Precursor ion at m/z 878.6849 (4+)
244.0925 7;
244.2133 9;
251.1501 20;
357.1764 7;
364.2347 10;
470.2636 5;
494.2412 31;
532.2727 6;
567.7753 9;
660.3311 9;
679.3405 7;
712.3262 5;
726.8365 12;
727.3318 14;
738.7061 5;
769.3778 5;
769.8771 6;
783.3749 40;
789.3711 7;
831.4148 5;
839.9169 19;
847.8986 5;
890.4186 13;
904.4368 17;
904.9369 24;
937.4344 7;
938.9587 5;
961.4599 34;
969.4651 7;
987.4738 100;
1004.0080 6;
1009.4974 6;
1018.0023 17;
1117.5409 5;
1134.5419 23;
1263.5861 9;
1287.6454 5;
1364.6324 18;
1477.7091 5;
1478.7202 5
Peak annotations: [(244.0925, "int(EN)"), (251.1501, "b2"), (357.1764, "int(IEN)"), (364.2347, "b3"), (470.2636, "int(LIEN)"), (494.2412, "y8++"), (532.2727, "y4"), (567.7753, "y9++"), (660.3311, "y5"), (712.3262, "int(PTEQQQ)"), (726.8365, "b12++"), (727.3318, "b12++ M+1"), (783.3749, "b13++"), (789.3711, "y6"), (839.9169, "b14++"), (890.4186, "y7"), (904.4368, "b15++"), (904.9369, "b15++ M+1"), (937.4344, "b8"), (961.4599, "b16++"), (969.4651, "y8-H2O"), (987.4738, "y8"), (1009.4974, "b17-NH3++"), (1018.0023, "b17++"), (1134.5419, "y9"), (1263.5861, "y10"), (1364.6324, "y11"), (1477.7091, "y12"), (1478.7202, "y12 M+1")]
Match: IHIENNSEKEEELIENLLTEFPTEQQQEK (firm)
Monoisotopic mass: 3510.7002 Da
Mass error: +2.9 ppm
Intensity explained: 89%
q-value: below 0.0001
Organism: Entamoeba histolytica
Neutral mass: 3510.710 Da
Order taken from the database: I1-H2, E4-E8, K9-E12, Q26-K29

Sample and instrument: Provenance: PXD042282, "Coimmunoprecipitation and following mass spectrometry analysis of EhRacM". Sample origin: Entamoeba histolytica HM-1:IMSS. Sample details: strain: HM-1:IMSS; material: trophozoites; genotype: HA-EhRacM overexpression; treatment: DSP crosslinking; medium: BIS medium; extract: anti-HA co-immunoprecipitation eluate. Protease: trypsin. The instrument in this experiment was Orbitrap Fusion Lumos.